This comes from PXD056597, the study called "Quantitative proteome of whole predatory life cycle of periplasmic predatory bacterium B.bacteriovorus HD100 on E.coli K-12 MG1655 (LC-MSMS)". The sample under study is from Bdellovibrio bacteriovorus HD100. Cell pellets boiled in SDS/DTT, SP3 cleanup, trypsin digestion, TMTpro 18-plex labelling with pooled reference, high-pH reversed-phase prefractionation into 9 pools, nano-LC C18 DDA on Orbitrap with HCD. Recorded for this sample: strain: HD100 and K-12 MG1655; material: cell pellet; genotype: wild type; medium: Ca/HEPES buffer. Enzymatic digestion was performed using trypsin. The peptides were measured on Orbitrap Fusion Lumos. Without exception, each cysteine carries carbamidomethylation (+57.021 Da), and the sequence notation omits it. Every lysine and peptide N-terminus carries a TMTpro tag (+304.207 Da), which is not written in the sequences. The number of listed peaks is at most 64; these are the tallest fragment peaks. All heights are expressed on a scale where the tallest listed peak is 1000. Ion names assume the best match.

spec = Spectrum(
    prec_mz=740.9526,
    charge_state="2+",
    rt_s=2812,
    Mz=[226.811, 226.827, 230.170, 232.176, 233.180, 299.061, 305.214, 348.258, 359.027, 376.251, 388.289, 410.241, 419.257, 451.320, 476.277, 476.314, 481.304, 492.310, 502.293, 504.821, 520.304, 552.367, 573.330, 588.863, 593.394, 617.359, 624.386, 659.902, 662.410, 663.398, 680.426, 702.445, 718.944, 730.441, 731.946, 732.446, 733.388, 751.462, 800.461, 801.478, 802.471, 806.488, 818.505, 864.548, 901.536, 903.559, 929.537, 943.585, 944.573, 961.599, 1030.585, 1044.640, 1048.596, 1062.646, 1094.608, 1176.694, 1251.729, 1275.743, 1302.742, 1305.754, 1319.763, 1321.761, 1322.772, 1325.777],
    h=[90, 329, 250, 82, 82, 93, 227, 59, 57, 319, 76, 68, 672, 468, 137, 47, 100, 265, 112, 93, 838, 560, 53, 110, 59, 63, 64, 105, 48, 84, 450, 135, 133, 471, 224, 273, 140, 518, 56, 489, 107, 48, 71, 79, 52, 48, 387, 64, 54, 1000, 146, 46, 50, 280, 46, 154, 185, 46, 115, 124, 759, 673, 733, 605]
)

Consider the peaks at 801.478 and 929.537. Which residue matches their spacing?
Peak-to-peak difference 128.059; matches glutamine (Q), residue mass 128.059.

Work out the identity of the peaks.
ion	m/z
cleaved tag	305.214
int PLAQ	410.241
b1	419.257
y1	451.320
y6^2	481.304
a2	492.310
b2-18	502.293
b2	520.304
y2	552.367
b3	617.359
y3-18	662.410
y3-17	663.398
y3	680.426
a4	702.445
b4	730.441
prec-18^2	731.946
prec-18^2+i	732.446
y4	751.462
b5	801.478
y5	864.548
a6	901.536
b6	929.537
y6-18	943.585
y6-17	944.573
y6	961.599
b7	1030.585
y7-18	1044.640
y7	1062.646

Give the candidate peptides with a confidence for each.
NTPLAQTK
Match confidence: 99%